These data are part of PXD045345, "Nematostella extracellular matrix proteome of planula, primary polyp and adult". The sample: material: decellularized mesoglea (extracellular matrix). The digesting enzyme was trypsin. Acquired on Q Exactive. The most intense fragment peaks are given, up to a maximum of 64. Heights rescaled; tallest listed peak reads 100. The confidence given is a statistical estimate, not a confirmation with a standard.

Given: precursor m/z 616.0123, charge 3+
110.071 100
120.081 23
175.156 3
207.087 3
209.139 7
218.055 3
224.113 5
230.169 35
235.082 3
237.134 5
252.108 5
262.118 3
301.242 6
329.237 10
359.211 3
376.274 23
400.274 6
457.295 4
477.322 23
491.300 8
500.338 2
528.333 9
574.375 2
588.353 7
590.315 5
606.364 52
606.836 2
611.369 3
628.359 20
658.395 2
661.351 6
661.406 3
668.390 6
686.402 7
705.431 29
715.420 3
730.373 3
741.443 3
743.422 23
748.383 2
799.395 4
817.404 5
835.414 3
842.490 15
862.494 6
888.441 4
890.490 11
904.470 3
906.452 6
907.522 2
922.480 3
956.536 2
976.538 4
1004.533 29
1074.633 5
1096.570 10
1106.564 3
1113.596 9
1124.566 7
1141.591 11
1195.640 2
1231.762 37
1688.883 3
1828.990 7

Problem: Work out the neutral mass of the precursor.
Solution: 1845.015 Da, the result of (m/z minus 1.00728) times 3.

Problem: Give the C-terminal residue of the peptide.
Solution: K, lysine.

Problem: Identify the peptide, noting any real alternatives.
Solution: [+229.1629]-VAGATGGFNHVETK[+229.1629] 0.99

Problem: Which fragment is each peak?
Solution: 110.071 (imm. H) | 120.081 (imm. F) | 209.139 (int(HV-28)) | 224.113 (int(NH-28)) | 230.169 (intact tag) | 237.134 (int(HV)) | 252.108 (int(NH)) | 262.118 (int(FN)) | 301.242 (a1) | 329.237 (b1) | 376.274 (y1) | 400.274 (b2) | 457.295 (b3) | 477.322 (y2) | 500.338 (a4) | 528.333 (b4) | 588.353 (y3-18) | 606.364 (y3) | 611.369 (b5-18) | 668.390 (b6-18) | 686.402 (b6) | 705.431 (y4) | 743.422 (b7) | 842.490 (y5) | 862.494 (a8) | 890.490 (b8) | 956.536 (y6) | 976.538 (a9) | 1004.533 (b9) | 1113.596 (a10) | 1124.566 (b10-17) | 1141.591 (b10)